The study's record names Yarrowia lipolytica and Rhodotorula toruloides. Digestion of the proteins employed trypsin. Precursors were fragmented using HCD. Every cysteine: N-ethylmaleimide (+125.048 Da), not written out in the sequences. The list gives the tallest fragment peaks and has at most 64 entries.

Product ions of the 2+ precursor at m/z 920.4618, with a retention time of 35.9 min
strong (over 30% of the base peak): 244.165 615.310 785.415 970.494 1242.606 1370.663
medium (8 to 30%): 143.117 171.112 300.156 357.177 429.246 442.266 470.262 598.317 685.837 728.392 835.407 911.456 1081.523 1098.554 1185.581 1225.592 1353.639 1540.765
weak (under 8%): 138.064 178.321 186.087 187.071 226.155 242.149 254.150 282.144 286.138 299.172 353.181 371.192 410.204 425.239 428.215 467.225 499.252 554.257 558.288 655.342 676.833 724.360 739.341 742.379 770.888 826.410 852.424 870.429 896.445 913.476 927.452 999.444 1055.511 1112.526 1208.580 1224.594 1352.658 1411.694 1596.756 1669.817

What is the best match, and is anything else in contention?
AVEGLQGSQGQGLGEGQPK
Reliability: secure, 99%
Close rivals: none found

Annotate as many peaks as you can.
m/z 1242.606: y13
m/z 970.494: y10
m/z 244.165: y2
m/z 1370.663: y14
m/z 785.415: y8
m/z 615.310: y6
m/z 1185.581: y12
m/z 1353.639: y14-17
m/z 1098.554: y11
m/z 357.177: b4
m/z 442.266: a5
m/z 429.246: y4
m/z 171.112: b2
m/z 470.262: b5
m/z 143.117: a2
m/z 685.837: y14^2
m/z 598.317: b6
m/z 911.456: precursor-18^2
m/z 835.407: y17^2
m/z 1225.592: y13-17
m/z 1540.765: y16
m/z 1081.523: y11-17
m/z 300.156: b3
m/z 728.392: y7
m/z 913.476: y9
m/z 742.379: b8
m/z 558.288: y5
m/z 676.833: y14-18^2
m/z 1224.594: y13-18
m/z 428.215: int(EGLQ)
m/z 770.888: y16^2
m/z 1055.511: b11
m/z 187.071: int(EG)
m/z 299.172: int(GLQ)
m/z 1596.756: b17
m/z 282.144: b3-18
m/z 242.149: int(LQ)
m/z 870.429: b9
m/z 655.342: b7
m/z 1112.526: b12
m/z 826.410: y17-18^2
m/z 1669.817: y17
m/z 226.155: y2-18
m/z 724.360: b8-18
m/z 852.424: b9-18
m/z 1352.658: y14-18
m/z 896.445: y9-17
m/z 1208.580: b13-17
m/z 286.138: int(VEG)
m/z 927.452: b10
m/z 186.087: int(QG)
m/z 1411.694: b15